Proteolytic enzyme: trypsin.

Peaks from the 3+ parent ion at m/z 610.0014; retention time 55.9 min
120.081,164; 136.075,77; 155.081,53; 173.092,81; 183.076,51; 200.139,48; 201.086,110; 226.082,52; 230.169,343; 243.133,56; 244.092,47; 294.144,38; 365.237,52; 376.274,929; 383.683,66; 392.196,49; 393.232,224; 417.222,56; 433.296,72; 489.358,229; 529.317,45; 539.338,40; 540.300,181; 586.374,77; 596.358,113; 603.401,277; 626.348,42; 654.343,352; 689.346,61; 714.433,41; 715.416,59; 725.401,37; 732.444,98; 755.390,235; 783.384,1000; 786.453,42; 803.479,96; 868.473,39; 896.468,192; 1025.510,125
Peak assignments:
y1 +K[TMT6plex]: 376.274
y2 +I: 489.358
y3 +N: 603.401
y4 +E: 732.444
y5 +A: 803.479
b1 +[TMT6plex]-Y: 393.232
b2 +F: 540.300
b3 +N: 654.343
b4 +E: 783.384
b5 +L: 896.468
b6 +E: 1025.510
y3-NH3: 586.374
y4-H2O: 714.433
y4-NH3: 715.416
y5-NH3: 786.453
a1: 365.237
a3: 626.348
a4: 755.390
a5: 868.473
int EA-CO: 173.092
int EA-H2O: 183.076
int EA: 201.086
int NE-H2O: 226.082
int EL: 243.133
int NE: 244.092
imm F: 120.081
imm Y: 136.075
intact tag: 230.169
Putative peptide: [TMT6plex]-YFNELEAENIK[TMT6plex] (99%)
Modifications: a TMT 6/10/11-plex tag on the N-terminus and a TMT 6/10/11-plex tag on K11
Formula: C78[13C]8H132N16[15N]2O25
Intensity explained: 89%
Order not shown by the fragments: none